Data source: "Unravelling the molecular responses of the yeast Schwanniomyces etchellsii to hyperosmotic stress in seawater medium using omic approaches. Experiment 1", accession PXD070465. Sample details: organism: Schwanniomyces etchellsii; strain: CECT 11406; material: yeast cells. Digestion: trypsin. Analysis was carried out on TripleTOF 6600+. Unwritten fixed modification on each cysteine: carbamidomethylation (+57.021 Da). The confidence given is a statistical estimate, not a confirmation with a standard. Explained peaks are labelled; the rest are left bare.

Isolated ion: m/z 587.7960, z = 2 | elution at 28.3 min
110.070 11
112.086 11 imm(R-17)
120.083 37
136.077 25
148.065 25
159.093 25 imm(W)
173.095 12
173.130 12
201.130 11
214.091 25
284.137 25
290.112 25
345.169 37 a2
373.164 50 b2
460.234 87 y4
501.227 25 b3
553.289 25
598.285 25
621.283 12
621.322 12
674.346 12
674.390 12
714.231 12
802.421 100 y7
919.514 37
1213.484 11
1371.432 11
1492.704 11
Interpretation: WWQLTPMGR [85%]; or other [15%]
Share of listed intensity explained: 46%; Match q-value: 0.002; Neutral mass: 1173.577 Da